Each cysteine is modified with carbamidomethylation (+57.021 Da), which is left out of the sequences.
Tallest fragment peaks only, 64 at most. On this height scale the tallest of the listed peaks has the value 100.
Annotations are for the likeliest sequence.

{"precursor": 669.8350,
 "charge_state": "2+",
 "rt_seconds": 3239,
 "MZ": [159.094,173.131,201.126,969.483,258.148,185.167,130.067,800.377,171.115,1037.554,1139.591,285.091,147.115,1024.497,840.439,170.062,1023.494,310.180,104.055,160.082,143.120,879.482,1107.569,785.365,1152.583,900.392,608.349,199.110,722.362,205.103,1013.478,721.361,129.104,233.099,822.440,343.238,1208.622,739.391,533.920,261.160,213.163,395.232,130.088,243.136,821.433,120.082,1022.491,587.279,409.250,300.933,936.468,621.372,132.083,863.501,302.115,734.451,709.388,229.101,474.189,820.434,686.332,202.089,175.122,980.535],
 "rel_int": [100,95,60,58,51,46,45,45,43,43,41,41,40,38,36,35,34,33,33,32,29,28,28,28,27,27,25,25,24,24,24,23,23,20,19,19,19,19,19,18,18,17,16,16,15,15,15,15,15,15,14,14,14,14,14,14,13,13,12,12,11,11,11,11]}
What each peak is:
147.115	y1 +K
310.180	y2 +Y
409.250	y3 +V
879.482	y7
980.535	y8 +T
1037.554	y9 +G
1152.583	y10 +D
302.115	b2 +WD
129.104	y1-H2O
130.088	y1-NH3
159.094	W immonium
Sequence: WDGTGLNWVYK
Match confidence: firm, 99%
Elemental formula: C64H87N15O17
Theoretical neutral mass: 1337.6404 Da
Precursor mass error: +11.2 ppm
Backbone bonds with an ion: 7 of 10
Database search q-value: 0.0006
Order taken from the database: G5-W8

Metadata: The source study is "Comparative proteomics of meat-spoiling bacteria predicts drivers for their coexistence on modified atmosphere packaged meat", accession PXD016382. Sample conditions: material: bacterial cells; medium: meat simulation medium; time: exponential growth phase. enzyme=trypsin. Spectra were recorded on Q Exactive HF-X using HCD fragmentation.